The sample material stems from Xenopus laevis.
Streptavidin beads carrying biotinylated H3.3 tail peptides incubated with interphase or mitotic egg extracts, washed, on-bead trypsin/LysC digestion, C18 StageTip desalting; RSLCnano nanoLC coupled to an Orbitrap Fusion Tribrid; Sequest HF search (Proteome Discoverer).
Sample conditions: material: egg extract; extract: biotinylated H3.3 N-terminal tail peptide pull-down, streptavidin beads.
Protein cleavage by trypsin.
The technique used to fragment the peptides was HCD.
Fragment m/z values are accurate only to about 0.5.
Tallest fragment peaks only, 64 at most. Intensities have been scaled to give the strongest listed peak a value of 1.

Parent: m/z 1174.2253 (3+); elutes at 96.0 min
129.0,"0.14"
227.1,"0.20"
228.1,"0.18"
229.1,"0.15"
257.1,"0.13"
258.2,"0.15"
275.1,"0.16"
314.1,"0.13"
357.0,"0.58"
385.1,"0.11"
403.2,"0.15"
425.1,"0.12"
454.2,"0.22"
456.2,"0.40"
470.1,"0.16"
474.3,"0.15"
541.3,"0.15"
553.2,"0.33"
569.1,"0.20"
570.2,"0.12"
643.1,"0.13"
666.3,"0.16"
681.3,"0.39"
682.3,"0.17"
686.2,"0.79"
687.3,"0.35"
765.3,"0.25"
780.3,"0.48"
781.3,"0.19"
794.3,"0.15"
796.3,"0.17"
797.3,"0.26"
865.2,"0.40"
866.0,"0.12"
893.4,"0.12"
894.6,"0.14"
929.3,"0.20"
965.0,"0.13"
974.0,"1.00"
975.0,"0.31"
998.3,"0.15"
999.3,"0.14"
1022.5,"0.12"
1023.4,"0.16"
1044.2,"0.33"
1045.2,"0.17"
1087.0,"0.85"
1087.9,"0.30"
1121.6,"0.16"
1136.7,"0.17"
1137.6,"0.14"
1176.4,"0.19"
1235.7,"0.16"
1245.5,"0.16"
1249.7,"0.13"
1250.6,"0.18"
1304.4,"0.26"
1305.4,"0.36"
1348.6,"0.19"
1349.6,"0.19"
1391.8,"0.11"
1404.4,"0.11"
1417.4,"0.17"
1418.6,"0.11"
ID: VEQVLPVEQVQVPEPESSELEMDDQPDAQQK (confidence 0.99)
Calculated mass: 3519.6563 Da | Share of listed intensity explained: 53% | Bonds covered: 18 of 30 | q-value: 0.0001 | Species: Xenopus laevis | Precursor neutral mass: 3519.654 Da | Stretches of unproven order: V1-Q3, E8-Q9, P13-E14, P15-E19, E21-M22, D24-Q25, P26-D27, Q30-K31
Explained peaks:
257.1: y2-18
275.1: y2
357.0: b3
385.1: y3-18
403.2: y3
456.2: b4
474.3: y4
569.1: b5
666.3: b6
686.2: y6
687.3: y6+i
765.3: b7
796.3: y7-18
797.3: y7-17
929.3: y8
974.0: y17^2
1022.5: b9
1044.2: y9
1045.2: y9+i
1087.0: y19^2
1121.6: b10
1136.7: y20^2
1249.7: b11 or y22^2
1304.4: y11
1348.6: b12
1349.6: b12+i
1417.4: y12
1418.6: y12+i